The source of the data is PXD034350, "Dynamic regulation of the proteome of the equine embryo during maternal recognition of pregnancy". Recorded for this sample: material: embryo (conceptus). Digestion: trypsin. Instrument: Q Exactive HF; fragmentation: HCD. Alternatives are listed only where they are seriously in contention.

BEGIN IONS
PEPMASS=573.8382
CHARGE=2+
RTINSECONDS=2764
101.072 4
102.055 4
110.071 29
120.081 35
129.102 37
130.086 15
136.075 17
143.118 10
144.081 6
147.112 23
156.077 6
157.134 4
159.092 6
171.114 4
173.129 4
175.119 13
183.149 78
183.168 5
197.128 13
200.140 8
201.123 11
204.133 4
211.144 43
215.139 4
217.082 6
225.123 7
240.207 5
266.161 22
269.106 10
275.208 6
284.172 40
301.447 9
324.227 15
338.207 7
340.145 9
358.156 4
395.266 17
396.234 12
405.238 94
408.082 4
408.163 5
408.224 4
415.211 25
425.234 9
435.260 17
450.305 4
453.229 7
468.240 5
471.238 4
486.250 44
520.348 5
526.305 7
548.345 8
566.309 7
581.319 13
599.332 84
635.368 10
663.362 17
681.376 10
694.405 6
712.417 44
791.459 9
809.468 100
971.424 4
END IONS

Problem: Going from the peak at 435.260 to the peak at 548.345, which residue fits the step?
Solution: Difference 113.085, in line with leucine or isoleucine (L/I) (residue mass 113.084).

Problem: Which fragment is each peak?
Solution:
101.072  immonium Q
110.071  immonium H
129.102  y1-H2O
130.086  y1-NH3
147.112  y1
183.149  internal LP-CO
197.128  a2
211.144  internal LP
225.123  b2
266.161  y2-H2O
269.106  internal MH
284.172  y2
324.227  internal LLP
338.207  b3
340.145  internal AMH
395.266  internal PLLA
405.238  y7 2+
415.211  y3
435.260  b4
453.229  internal LAMH
468.240  y4-H2O
486.250  y4
520.348  a5
526.305  internal PLLAM
548.345  b5
599.332  y5
663.362  internal PLLAMH
712.417  y6
809.468  y7

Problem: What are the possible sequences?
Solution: [-17.0265]-QLLPLLAMHK
Certainty: confident
Alternatives: n/a

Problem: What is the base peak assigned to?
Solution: The ion at m/z 809.468 is y7, corresponding to the last 7 residues (PLLAMHK), charge 1+.